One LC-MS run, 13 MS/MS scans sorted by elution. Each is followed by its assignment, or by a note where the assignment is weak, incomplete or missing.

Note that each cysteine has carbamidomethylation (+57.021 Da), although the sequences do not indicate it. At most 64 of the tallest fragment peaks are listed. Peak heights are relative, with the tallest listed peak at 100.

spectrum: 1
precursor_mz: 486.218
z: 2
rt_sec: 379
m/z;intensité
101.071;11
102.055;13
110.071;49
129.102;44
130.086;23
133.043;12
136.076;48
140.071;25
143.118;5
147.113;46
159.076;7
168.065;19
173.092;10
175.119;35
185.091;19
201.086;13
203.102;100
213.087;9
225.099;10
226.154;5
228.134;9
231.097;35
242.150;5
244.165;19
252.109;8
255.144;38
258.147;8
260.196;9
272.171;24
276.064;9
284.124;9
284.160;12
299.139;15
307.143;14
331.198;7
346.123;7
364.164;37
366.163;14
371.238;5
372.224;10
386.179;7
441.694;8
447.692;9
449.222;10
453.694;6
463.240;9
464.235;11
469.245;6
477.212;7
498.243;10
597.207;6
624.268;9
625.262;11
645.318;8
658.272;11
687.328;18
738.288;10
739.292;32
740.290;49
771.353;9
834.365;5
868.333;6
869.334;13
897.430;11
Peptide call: HSCPDVEK
Probability: 70%
Also possible: another sequence or form 30%
Assigned peaks: y1 147.113 | y7 834.365 | b2 225.099 | b5 597.207 | y1-18 129.102 | y1-17 130.086 | y2-18 258.147 | precursor-18(2+) 477.212 | Imm-E 102.055 | Imm-H 110.071 | Imm-C(cam) 133.043

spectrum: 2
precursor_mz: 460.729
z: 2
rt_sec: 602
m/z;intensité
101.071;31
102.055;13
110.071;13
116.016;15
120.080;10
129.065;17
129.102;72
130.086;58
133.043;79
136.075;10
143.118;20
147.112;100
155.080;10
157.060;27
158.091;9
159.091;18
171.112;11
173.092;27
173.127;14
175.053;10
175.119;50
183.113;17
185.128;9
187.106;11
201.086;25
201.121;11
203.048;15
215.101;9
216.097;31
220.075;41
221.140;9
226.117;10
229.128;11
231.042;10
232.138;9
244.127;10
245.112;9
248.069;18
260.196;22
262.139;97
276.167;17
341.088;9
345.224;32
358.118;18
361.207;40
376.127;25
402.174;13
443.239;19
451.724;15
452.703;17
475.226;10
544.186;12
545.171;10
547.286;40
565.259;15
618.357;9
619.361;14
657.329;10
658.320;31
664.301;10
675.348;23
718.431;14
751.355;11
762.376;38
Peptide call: QGCTDVLK
Probability: 35%
Also possible: another sequence or form 65%
Assigned peaks: y1 147.112 | y2 260.196 | y1-18 129.102 | y1-17 130.086 | b5-18 544.186 | b5-17 545.171 | a1 101.071 | a2 158.091 | precursor-18(2+) 451.724 | Imm-C(cam) 133.043

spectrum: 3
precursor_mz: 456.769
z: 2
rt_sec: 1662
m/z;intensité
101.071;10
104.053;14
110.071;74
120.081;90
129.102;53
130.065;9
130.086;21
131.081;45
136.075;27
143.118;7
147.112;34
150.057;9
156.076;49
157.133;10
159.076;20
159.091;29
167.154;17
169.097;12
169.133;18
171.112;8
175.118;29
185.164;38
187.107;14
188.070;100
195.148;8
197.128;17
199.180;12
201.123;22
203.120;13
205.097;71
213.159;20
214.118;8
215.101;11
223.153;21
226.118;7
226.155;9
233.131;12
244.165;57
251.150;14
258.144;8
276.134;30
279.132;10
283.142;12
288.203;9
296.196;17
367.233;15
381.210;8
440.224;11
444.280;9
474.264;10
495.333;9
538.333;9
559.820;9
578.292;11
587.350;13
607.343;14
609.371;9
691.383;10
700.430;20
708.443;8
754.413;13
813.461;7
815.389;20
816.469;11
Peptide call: VNKPVVAW
Probability: 85%
Also possible: another sequence or form 15%
Chemical formula: C44H69N11O10
Matched intensity: 12%
Cleavages seen: 5 of 7
Cleavage: one end was not made by the enzyme
Assigned peaks: y1 205.097 | y2 276.134 | y7 813.461 | b2 214.118 | b5 538.333 | b7 708.443 | Imm-W 159.091

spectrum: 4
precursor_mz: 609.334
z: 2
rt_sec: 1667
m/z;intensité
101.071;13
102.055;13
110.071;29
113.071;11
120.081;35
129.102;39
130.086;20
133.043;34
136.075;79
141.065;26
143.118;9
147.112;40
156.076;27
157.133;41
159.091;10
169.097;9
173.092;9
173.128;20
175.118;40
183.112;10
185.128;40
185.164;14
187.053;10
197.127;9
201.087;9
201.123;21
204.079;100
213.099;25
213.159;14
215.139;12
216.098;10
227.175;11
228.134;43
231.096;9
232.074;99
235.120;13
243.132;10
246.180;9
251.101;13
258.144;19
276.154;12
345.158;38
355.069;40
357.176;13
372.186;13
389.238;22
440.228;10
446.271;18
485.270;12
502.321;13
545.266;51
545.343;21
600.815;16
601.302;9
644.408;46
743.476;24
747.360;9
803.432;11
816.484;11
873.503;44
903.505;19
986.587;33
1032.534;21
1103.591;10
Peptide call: CALGSQVILEK
Probability: 99%
Chemical formula: C52H92N14O17S
Matched intensity: 38%
Cleavages seen: 7 of 10
Cleavage: one end was not made by the enzyme
Assigned peaks: y1 147.112 | y2 276.154 | y3 389.238 | y4 502.321 | y7 816.484 | y8 873.503 | y9 986.587 | b2 232.074 | b3 345.158 | y1-18 129.102 | y1-17 130.086 | y2-18 258.144 | a1 133.043 | a2 204.079 | precursor-17(2+) 600.815 | int. GSQV 372.186 | Imm-Q 101.071 | Imm-E 102.055

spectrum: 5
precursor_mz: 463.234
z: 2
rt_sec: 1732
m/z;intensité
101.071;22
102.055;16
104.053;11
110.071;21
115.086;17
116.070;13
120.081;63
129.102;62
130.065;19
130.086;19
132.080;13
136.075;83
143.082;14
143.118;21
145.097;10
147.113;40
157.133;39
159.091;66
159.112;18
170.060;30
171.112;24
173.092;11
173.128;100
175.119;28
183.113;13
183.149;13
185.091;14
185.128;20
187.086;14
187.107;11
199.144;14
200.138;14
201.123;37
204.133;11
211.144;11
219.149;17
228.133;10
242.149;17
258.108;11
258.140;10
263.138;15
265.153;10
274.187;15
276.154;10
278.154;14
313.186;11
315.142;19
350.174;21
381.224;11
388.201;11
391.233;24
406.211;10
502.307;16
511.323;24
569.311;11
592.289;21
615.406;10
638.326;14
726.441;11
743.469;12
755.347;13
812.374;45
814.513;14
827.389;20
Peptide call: LGYWQMK
Probability: 99%
Chemical formula: C44H64N10O10S
Matched intensity: 34%
Cleavages seen: 6 of 6
Cleavage: one end was not made by the enzyme
Assigned peaks: y1 147.113 | y2 278.154 | y3 406.211 | y4 592.289 | y5 755.347 | y6 812.374 | b2 171.112 | y1-18 129.102 | y1-17 130.086 | y3-18 388.201 | a2 143.118 | Imm-Q 101.071 | Imm-M 104.053 | Imm-Y 136.075 | Imm-W 159.091

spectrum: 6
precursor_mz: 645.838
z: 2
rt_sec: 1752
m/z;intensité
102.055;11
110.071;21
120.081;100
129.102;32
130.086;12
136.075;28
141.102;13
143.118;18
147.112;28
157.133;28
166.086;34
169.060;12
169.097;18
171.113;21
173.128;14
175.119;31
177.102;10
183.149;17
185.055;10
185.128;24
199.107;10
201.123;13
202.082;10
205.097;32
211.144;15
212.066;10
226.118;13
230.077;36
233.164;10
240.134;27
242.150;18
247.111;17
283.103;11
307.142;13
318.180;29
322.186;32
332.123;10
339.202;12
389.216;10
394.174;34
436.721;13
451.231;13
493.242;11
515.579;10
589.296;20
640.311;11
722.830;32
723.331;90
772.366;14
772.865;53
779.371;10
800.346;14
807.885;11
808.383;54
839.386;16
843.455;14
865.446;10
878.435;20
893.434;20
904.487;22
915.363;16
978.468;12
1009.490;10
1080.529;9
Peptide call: LPAGLGGTFSNEK
Probability: 90%
Chemical formula: C57H91N15O19
Matched intensity: 21%
Cleavages seen: 6 of 12
Assigned peaks: y1 147.112 | y8 839.386 | y10 1009.490 | y11 1080.529 | y12(2+) 589.296 | b2 211.144 | b4 339.202 | y1-18 129.102 | y1-17 130.086 | a2 183.149 | Imm-E 102.055 | Imm-F 120.081

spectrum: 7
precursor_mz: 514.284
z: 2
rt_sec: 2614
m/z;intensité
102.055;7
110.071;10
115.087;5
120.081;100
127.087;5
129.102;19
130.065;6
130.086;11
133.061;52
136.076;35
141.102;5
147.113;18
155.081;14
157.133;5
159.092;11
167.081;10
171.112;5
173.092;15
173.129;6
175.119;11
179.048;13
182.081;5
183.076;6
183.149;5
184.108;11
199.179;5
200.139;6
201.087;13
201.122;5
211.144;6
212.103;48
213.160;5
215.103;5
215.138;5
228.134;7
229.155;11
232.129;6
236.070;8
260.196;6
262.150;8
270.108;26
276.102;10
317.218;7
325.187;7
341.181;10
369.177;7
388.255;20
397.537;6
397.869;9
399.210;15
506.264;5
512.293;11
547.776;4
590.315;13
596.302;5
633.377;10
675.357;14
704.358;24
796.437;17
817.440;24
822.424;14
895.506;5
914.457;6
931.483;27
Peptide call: not identified

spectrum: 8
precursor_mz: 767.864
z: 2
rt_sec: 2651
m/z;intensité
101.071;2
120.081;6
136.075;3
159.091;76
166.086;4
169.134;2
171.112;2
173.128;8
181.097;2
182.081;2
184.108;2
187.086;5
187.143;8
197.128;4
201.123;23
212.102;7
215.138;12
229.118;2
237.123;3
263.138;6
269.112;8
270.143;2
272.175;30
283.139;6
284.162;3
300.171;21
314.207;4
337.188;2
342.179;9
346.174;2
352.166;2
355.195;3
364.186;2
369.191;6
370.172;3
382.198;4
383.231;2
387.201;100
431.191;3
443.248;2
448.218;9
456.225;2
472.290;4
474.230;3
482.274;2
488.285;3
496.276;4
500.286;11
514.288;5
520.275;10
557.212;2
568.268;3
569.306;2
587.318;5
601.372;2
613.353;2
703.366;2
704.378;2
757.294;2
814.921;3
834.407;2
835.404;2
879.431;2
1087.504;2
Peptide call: TLVEAVAENCPNAF
Probability: 90%
Chemical formula: C66H103N17O23S
Matched intensity: 14%
Cleavages seen: 8 of 13
Cleavage: one end was not made by the enzyme
Assigned peaks: y1 166.086 | y2 237.123 | y4 448.218 | b2 215.138 | b3 314.207 | b4 443.248 | b5 514.288 | b6 613.353 | b10 1087.504 | y4-17 431.191 | b2-18 197.128 | b5-18 496.276 | a2 187.143 | Imm-F 120.081

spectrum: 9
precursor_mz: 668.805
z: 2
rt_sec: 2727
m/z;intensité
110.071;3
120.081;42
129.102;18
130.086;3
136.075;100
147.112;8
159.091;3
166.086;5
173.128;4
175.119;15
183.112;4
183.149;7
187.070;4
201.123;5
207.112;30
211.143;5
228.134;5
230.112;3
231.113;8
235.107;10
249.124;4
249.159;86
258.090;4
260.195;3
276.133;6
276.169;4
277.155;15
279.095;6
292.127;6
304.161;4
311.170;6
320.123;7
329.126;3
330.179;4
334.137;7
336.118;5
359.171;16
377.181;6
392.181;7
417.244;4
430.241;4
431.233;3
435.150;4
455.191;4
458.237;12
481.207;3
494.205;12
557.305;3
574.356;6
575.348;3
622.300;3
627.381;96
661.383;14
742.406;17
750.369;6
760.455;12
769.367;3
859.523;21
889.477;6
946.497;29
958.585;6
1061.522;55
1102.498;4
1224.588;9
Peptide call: AYGEFFKPCAF
Probability: 80%
Also possible: another sequence or form 20%
Assigned peaks: y1 166.086 | y4 494.205 | y5 622.300 | y6 769.367 | y9 1102.498 | b2 235.107 | b3 292.127 | a2 207.112 | int. PCA 329.126 | int. GEF 334.137 | int. GEFF 481.207 | Imm-F 120.081 | Imm-Y 136.075

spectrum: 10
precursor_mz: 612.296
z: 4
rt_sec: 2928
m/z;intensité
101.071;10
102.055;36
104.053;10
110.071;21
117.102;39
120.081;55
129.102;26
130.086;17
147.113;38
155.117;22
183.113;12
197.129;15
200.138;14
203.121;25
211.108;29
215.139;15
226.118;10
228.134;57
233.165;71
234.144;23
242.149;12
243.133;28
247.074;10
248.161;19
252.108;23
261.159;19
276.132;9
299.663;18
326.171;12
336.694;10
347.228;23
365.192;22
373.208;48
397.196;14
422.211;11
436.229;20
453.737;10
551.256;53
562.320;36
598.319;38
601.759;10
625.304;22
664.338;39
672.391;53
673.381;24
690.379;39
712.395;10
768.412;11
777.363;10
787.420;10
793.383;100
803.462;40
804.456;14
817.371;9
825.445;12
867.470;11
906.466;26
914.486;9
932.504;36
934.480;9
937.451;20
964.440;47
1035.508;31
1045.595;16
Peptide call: VQVMDPAHEDKFDFDPLDVTK
Probability: 90%
Chemical formula: C109H164N26O36S
Matched intensity: 30%
Cleavages seen: 8 of 20
Cleavage: one end was not made by the enzyme
Assigned peaks: y1 147.113 | y2 248.161 | y3 347.228 | y6 672.391 | y7 787.420 | y8 934.480 | y16(2+) 937.451 | y16(3+) 625.304 | b2 228.134 | y1-18 129.102 | y1-17 130.086 | b2-17 211.108 | a2 200.138 | int. DPL 326.171 | Imm-Q 101.071 | Imm-E 102.055 | Imm-M 104.053 | Imm-H 110.071 | Imm-F 120.081

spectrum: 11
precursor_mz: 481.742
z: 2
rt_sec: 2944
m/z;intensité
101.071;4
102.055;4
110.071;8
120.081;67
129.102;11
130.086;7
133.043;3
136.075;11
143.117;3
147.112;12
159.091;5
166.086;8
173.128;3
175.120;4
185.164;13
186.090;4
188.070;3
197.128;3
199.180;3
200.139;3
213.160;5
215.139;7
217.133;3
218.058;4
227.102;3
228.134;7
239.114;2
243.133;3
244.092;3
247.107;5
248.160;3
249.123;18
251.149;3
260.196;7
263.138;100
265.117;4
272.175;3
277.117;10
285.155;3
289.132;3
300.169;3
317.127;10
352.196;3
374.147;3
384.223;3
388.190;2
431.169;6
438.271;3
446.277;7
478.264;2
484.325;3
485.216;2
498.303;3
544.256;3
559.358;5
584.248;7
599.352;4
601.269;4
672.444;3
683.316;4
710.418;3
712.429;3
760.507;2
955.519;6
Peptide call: CGVNIGVPF
Probability: 99%
Chemical formula: C43H67N11O12S
Matched intensity: 51%
Cleavages seen: 7 of 8
Cleavage: one end was not made by the enzyme
Assigned peaks: y1 166.086 | y2 263.138 | b2 218.058 | b3 317.127 | b4 431.169 | b5 544.256 | b6 601.269 | b6-17 584.248 | b7-17 683.316 | a1 133.043 | a3 289.132 | int. VP 197.128 | int. NI-28 200.139 | int. NI 228.134 | int. NIG 285.155 | int. GVNI 384.223 | Imm-F 120.081

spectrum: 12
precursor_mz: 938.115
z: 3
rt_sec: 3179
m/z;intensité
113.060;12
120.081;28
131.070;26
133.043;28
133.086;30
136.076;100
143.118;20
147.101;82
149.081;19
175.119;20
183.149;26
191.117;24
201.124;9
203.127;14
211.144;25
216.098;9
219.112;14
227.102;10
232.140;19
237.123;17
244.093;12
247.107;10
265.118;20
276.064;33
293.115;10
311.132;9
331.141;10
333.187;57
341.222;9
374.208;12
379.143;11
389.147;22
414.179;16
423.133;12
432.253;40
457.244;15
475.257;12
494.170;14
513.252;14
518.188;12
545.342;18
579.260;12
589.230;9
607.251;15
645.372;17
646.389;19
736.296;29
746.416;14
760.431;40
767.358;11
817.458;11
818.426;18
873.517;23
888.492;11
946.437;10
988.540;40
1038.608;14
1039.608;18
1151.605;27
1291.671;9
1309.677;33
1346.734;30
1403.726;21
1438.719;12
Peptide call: AFCDLEPIYTYEGTYDINTLVTGR at M+1
Probability: 99%
Chemical formula: C126H187N29O42S
Matched intensity: 66%
Cleavages seen: 18 of 23
Assigned peaks: y1 175.119 | y2 232.140 | y3 333.187 | y4 432.253 | y5 545.342 | y6 646.389 | y7 760.431 | y8 873.517 | y9 988.540 | y10 1151.605 | y12 1309.677 | y13 1438.719 | b2 219.112 | b3 379.143 | b4 494.170 | b5 607.251 | b6 736.296 | b8 946.437 | y12-18 1291.671 | a2 191.117 | a5 579.260 | int. PI-28 183.149 | int. VT 201.124 | int. PI 211.144 | int. NT 216.098 | int. EP 227.102 | int. YT-28 237.123 | int. YT-18 247.107 | int. YT 265.118 | int. CD 276.064 | int. YE 293.115 | int. PIY 374.208 | int. CDL 389.147 | int. FCD 423.133 | int. PIYT 475.257 | int. CDLE 518.188 | int. PIYTYE 767.358 | Imm-F 120.081 | Imm-C(cam) 133.043 | Imm-Y 136.076

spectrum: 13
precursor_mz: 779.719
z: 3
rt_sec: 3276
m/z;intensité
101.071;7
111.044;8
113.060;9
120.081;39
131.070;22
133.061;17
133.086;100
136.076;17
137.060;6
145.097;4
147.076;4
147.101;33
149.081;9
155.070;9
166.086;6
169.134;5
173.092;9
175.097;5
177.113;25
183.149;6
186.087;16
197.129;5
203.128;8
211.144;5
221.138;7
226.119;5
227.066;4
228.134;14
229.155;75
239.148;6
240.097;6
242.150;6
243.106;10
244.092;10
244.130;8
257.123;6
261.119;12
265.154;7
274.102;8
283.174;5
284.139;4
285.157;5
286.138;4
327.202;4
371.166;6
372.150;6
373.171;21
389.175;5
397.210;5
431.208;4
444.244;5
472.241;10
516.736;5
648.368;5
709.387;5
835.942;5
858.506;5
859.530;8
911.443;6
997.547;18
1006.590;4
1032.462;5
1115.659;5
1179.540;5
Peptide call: VSGEVPWFGIEQEYTLLQQN
Probability: 90%
Chemical formula: C107H157N25O34
Matched intensity: 26%
Cleavages seen: 6 of 19
Cleavage: one end was not made by the enzyme
Assigned peaks: y1 133.061 | y2 261.119 | y3 389.175 | b3 244.130 | b4 373.171 | b5 472.241 | y2-17 244.092 | y3-18 371.166 | y3-17 372.150 | b3-18 226.119 | a5 444.244 | int. SGE 274.102 | int. GEV 286.138 | int. PWF 431.208 | Imm-Q 101.071 | Imm-F 120.081 | Imm-Y 136.076

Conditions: The origin of the sample is Arabidopsis thaliana. The study looks for proteins that interact with QQS in Arabidopsis anthers at flower stages 12-15. Anthers from plants overexpressing tagged QQS (35S:QQS-Flag or 35S:QQS-GFP) and from wild type were immunoprecipitated with anti-FLAG or anti-GFP and analysed by MS. Wild type serves as the background control for each tag. Anthers at flower stages 12-15 were collected; proteins were immunoprecipitated via the FLAG or GFP tag and analysed by LC-MS/MS on an LTQ instrument. Conditions of this sample: material: anthers; time: flower stage 12-15; genotype: wild type; extract: anti-FLAG immunoprecipitation. Digestion was done with trypsin. MS instrument: LTQ | fragmentation: HCD.